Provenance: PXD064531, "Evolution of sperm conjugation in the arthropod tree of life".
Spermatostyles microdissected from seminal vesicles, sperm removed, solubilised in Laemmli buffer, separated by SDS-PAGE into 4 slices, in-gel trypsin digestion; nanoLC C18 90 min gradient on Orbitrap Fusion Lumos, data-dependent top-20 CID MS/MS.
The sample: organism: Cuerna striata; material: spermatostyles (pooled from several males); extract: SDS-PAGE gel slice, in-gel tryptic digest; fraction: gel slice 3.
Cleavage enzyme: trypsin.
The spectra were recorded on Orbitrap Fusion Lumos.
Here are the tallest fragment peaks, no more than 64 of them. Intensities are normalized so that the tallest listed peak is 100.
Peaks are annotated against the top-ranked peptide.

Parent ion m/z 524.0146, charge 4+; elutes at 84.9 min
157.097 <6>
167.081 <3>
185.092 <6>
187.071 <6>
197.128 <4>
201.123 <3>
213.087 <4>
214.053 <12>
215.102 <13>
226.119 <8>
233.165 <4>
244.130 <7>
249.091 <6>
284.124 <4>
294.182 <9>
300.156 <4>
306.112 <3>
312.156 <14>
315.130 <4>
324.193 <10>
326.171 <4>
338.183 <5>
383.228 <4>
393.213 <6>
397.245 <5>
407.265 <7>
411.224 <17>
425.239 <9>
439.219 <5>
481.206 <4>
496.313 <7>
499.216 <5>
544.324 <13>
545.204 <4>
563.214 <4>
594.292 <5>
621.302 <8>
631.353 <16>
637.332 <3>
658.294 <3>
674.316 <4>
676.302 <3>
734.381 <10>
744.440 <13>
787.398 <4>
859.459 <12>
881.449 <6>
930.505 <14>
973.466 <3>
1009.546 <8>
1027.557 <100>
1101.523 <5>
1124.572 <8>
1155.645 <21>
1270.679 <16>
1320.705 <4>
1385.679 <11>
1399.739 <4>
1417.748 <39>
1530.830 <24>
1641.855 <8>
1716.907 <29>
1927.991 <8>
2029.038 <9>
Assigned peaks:
- 294.182: y2 +FK
- 407.265: y3 +L
- 544.324: y4 +H
- 631.353: y5 +S
- 744.440: y6 +L
- 930.505: y8 +AD
- 1027.557: y9 +P
- 1155.645: y10 +K
- 1270.679: y11 +D
- 1417.748: y12 +F
- 1530.830: y13 +L
- 1716.907: y15 +GE
- 249.091: b2 +TM[+15.9949]
- 306.112: b3 +G
- 563.214: b6 +AGE
- 676.302: b7 +L
- 1009.546: y9-H2O
- 1399.739: y12-H2O
- 1641.855: y14-H2O
- 1927.991: y18-CH4SO
- 185.092: b2-CH4SO
- 499.216: b6-CH4SO
- 545.204: b6-H2O
- 187.071: internal-GE
- 201.123: internal-LS
- 244.130: internal-DK
- 284.124: internal-PAD
- 300.156: internal-GEL
- 315.130: internal-GAGE
- 338.183: internal-LSH
- 621.302: internal-PADLSH
Proposed sequence: TM[+15.9949]GAGELFDKPADLSHLFK
Chance of being right: 99%
PTMs: oxidation on M2; Chemical formula: C94H145N23O29S; Theoretical neutral mass: 2092.0299 Da; Precursor mass error: -0.3 ppm; Intensity explained: 64%; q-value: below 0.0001; Measured neutral mass: 2092.029 Da